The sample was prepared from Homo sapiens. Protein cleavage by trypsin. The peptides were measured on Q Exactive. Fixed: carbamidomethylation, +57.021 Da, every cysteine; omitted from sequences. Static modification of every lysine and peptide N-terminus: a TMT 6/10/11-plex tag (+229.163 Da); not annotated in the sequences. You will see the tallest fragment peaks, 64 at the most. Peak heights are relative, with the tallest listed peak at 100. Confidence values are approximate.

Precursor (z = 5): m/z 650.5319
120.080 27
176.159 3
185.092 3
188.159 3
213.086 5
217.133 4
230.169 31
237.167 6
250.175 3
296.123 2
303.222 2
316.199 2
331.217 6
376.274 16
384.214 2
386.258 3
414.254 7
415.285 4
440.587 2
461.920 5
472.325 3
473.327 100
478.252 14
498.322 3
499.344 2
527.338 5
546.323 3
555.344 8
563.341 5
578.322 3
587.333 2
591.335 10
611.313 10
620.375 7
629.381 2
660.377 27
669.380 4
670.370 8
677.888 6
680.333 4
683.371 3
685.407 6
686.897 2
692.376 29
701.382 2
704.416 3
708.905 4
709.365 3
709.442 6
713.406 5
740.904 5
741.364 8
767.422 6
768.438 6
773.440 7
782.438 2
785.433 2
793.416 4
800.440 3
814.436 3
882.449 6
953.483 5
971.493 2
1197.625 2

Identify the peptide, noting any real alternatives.
TM[Oxidation]IIS[Phospho]PERLDPFADGGKT[Phospho]PDPK
Match confidence: 99%

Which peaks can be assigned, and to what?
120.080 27 immonium F
176.159 3 unassigned
185.092 3 int DP-CO
188.159 3 unassigned
213.086 5 int DP
217.133 4 unassigned
230.169 31 intact tag
237.167 6 y_2++
250.175 3 unassigned
296.123 2 unassigned
303.222 2 a_1
316.199 2 unassigned
331.217 6 b_1
376.274 16 y_1
384.214 2 unassigned
386.258 3 unassigned
414.254 7 b_2-CH4SO
415.285 4 int GK
440.587 2 unassigned
461.920 5 unassigned
472.325 3 unassigned
473.327 100 y_2
478.252 14 b_2
498.322 3 unassigned
499.344 2 unassigned
527.338 5 b_3-CH4SO
546.323 3 unassigned
555.344 8 unassigned
563.341 5 a_3
578.322 3 b_8-H3PO4++
587.333 2 int DGGK
591.335 10 b_3
611.313 10 int PERLD
620.375 7 y_8-H3PO4++
629.381 2 unassigned
660.377 27 unassigned
669.380 4 unassigned
670.370 8 unassigned
677.888 6 y_9-H3PO4++
680.333 4 unassigned
683.371 3 unassigned
685.407 6 y_4
686.897 2 unassigned
692.376 29 b_10-H3PO4++
701.382 2 unassigned
704.416 3 b_4
708.905 4 unassigned
709.365 3 unassigned
709.442 6 unassigned
713.406 5 y_10-H3PO4++
740.904 5 b_11-H3PO4++
741.364 8 b_10++
767.422 6 unassigned
768.438 6 y_5-H3PO4
773.440 7 b_5-H3PO4
782.438 2 unassigned
785.433 2 unassigned
793.416 4 unassigned
800.440 3 unassigned
814.436 3 b_12-H3PO4++
882.449 6 unassigned
953.483 5 unassigned
971.493 2 unassigned
1197.625 2 unassigned

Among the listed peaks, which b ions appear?
b1, b2, b3, b4 and b10.